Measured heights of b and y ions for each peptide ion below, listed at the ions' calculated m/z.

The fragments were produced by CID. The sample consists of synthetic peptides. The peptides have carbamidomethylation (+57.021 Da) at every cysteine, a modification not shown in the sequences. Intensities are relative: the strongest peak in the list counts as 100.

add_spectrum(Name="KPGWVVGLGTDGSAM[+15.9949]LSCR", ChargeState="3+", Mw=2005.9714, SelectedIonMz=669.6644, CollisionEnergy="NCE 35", mz=np.array([226.155,235.132,268.136,283.176,334.200,335.150,341.654,377.173,419.253,420.689,422.182,447.763,449.199,469.256,498.287,506.713,535.266,555.801,557.237,568.324,584.311,585.748,627.828,642.290,663.346,682.301,720.334,724.414,736.864,753.338,769.869,793.406,836.922,837.498,840.370,862.908,891.419,894.520,897.392,916.937,939.945,995.567,1012.419,1110.594,1113.466,1167.616,1170.488,1254.648,1325.685]), intensity=np.array([5,6,3,2,2,17,11,14,7,2,49,6,5,11,13,27,33,39,23,23,31,34,34,100,37,27,15,20,27,31,13,28,18,27,23,4,18,27,34,15,14,14,10,3,3,5,3,1,1]), annotation=["b2","b4^2","y4^2","b3","b6^2","y2","y5^2","y6^2","b8^2","y7^2","y3","b9^2","y8^2","b4","b10^2","y9^2","y4","b11^2","y10^2","b5","b12^2","y11^2","b13^2","y12^2","b14^2","y5","y14^2","b7","b15^2","y6","y15^2","b16^2","b17^2","b8","y7","y16^2","y17^2","b9","y8","b18^2","y18^2","b10","y9","b11","y10","b12","y11","b13","b14"])

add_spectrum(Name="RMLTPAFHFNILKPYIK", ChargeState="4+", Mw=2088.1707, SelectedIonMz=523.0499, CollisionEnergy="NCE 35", mz=np.array([147.113,201.120,212.134,251.644,260.197,288.149,292.197,300.170,324.708,330.211,335.689,367.860,379.234,381.250,401.233,405.875,409.223,423.260,424.920,437.792,443.569,473.943,477.753,481.264,497.622,502.281,551.287,556.313,568.347,599.333,601.350,608.308,636.877,645.030,648.362,648.408,664.850,670.370,710.411,721.392,745.930,761.492,785.440,794.456,817.439,874.576,901.522,915.498,954.498,967.042,988.619,1101.566,1135.687,1328.693]), intensity=np.array([1,4,2,5,20,4,4,8,4,3,3,3,2,6,24,3,17,8,34,7,9,36,28,10,11,89,9,10,28,8,17,45,76,9,71,71,100,69,60,72,16,11,18,68,22,4,2,6,2,1,4,1,3,1]), annotation=["y1","b3^2","y3^2","b4^2","y2","b2","y7^3","b5^2","y5^2","y8^3","b6^2","b9^3","y9^3","y6^2","b3","b10^3","b7^2","y3","y10^3","y7^2","b11^3","y11^3","b8^2","b12^3","y12^3","b4","b9^2","b14^3","y9^2","b5","y15^3","b10^2","y10^2","y16^3","b16^3","y5","b11^2","b6","y11^2","b12^2","y12^2","y6","b13^2","y13^2","b7","y7","y15^2","b15^2","b8","y16^2","y8","b9","y9","b11"])

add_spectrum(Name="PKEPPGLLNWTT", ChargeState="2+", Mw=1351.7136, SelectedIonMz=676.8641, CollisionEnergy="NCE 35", mz=np.array([221.113,226.155,355.198,360.208,407.193,416.750,452.250,473.771,521.235,549.303,566.811,606.325,617.335,628.338,634.320,719.409,747.404,804.425,832.493,901.478,946.536,998.531,1127.573,1132.615,1233.663,1255.668]), intensity=np.array([4,28,51,2,7,2,8,6,5,10,73,16,84,6,33,41,4,7,41,29,28,100,27,25,2,3]), annotation=["y2","b2","b3","b7^2","y3","b8^2","b4","b9^2","y4","b5","b10^2","b6","b11^2","y11^2","y5","b7","y6","y7","b8","y8","b9","y9","y10","b10","b11","y11"])

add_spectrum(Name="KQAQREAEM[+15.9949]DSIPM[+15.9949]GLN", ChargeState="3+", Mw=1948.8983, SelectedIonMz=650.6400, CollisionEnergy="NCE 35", mz=np.array([246.145,257.161,303.166,328.198,371.204,406.722,450.202,456.257,471.244,544.761,547.254,602.275,612.358,660.339,702.333,741.400,747.371,750.859,812.437,824.377,847.380,852.888,862.398,909.430,911.409,941.480,1009.433,1088.515,1138.475,1203.542,1209.513,1338.555,1403.658]), intensity=np.array([1,1,2,1,1,1,1,1,1,1,33,1,1,1,100,1,1,1,1,16,1,33,1,60,2,1,1,1,1,1,1,1,1]), annotation=["y2","b2","y3","b3","b6^2","b7^2","y4","b4","b8^2","b9^2","y5","b10^2","b5","y6","b12^2","b6","y7","b13^2","b7","b14^2","y15^2","b15^2","y8","b16^2","y16^2","b8","y9","b9","y10","b10","y11","y12","b12"])

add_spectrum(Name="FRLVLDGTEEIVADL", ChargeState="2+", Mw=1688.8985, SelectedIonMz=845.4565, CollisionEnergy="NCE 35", mz=np.array([247.129,304.177,318.166,401.235,417.234,417.261,516.280,516.329,530.318,580.801,629.413,637.343,659.361,686.877,722.396,744.440,771.922,779.909,788.404,801.462,889.451,902.509,946.473,1031.552,1061.500,1160.595,1174.584,1273.652,1273.679,1372.747,1386.736,1443.784,1542.837,1558.811]), intensity=np.array([3,3,4,2,11,11,12,12,7,21,17,26,6,38,29,23,4,100,13,13,1,9,5,11,5,18,8,45,45,29,1,5,1,1]), annotation=["y2","b2","y3","b7^2","y4","b3","b9^2","b4","y5","b10^2","b5","b11^2","y6","b12^2","b13^2","b6","y14^2","b14^2","y7","b7","y8","b8","y9","b9","y10","b10","y11","y12","b11","b12","y13","b13","y14","b14"])

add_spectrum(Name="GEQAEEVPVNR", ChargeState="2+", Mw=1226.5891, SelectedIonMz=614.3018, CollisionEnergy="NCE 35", mz=np.array([175.119,187.071,289.162,315.130,357.201,386.167,388.230,457.241,485.283,515.210,521.270,584.352,644.252,713.394,743.321,840.373,842.437,913.474,939.442,1041.532,1053.485]), intensity=np.array([1,1,3,3,1,5,1,1,100,9,9,17,11,15,68,1,10,6,2,1,3]), annotation=["y1","b2","y2","b3","y6^2","b4","y3","y8^2","y4","b5","y9^2","y5","b6","y6","b7","b8","y7","y8","b9","y9","b10"])